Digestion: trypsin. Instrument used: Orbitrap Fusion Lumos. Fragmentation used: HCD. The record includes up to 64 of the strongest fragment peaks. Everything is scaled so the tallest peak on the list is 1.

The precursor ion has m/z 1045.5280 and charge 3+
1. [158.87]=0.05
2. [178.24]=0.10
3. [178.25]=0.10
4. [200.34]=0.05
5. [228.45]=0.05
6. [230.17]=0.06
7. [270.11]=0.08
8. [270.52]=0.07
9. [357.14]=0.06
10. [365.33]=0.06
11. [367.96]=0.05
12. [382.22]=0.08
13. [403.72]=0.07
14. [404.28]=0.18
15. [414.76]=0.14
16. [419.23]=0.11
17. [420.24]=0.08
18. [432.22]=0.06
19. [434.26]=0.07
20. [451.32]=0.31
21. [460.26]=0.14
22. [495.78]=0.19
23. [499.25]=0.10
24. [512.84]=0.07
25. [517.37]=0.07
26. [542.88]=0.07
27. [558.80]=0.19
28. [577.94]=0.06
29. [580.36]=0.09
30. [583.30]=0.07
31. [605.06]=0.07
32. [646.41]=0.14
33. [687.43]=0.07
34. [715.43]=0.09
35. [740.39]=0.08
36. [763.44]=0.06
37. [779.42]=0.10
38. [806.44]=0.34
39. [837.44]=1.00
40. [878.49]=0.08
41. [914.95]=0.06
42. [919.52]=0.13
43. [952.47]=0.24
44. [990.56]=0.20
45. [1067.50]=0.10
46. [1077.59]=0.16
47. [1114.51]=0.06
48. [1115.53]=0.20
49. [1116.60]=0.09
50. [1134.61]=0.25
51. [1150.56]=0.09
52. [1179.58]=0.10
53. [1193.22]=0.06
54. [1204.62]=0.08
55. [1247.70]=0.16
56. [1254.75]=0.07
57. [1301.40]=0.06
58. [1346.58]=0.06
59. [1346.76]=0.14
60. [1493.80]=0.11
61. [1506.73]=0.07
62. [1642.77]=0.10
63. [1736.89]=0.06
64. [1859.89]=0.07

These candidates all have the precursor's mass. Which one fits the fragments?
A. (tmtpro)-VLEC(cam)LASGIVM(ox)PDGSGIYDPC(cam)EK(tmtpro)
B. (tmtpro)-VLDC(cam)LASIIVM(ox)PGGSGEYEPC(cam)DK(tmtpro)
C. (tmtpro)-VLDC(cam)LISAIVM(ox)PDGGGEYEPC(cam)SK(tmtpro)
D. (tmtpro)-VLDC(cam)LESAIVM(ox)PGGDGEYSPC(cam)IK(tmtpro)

A, peptide (tmtpro)-VLEC(cam)LASGIVM(ox)PDGSGIYDPC(cam)EK(tmtpro). b and y ions that find a matching peak: 18 for A, 5 for B, 4 for C and 4 for D.

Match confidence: high, 99%
Fragment annotation: 270.11 (int PDG); 357.14 (int PDGS); 404.28 (b1); 419.23 (y4++); 451.32 (y1); 517.37 (b2); 580.36 (y2); 646.41 (b3); 740.39 (y3); 806.44 (b4); 837.44 (y4); 919.52 (b5); 952.47 (y5); 990.56 (b6); 1077.59 (b7); 1115.53 (y6); 1116.60 (b8-H2O); 1134.61 (b8); 1247.70 (b9); 1346.76 (b10); 1493.80 (b11)